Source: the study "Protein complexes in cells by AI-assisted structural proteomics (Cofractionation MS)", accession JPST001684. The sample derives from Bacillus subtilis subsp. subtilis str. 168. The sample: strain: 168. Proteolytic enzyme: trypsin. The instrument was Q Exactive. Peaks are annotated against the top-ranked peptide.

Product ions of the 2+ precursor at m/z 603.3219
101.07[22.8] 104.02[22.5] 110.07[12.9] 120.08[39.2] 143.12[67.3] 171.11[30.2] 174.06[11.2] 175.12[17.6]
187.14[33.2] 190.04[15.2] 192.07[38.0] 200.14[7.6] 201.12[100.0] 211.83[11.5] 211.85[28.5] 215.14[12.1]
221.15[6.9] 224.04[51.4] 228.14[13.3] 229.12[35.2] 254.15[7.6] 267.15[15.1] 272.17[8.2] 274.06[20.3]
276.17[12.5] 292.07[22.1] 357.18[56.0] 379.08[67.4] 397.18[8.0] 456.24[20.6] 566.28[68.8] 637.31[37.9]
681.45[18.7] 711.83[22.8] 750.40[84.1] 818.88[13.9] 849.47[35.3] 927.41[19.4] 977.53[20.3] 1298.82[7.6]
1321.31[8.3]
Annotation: [(201.12, "a2"), (750.40, "y6"), (566.28, "y4"), (357.18, "b3"), (637.31, "y5"), (849.47, "y7"), (229.12, "b2"), (101.07, "imm(Q)"), (456.24, "b4"), (977.53, "y8"), (175.12, "y1"), (228.14, "QV internal"), (200.14, "QV-CO internal")]
Proposed peptide: DIQVLAPMYR
Confidence: 99%
Modified residues: none
Precursor error: +1.5 ppm
Explained intensity: 45%
Backbone bonds with an ion: 6 of 9
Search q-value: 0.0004
Taxon: Bacillus subtilis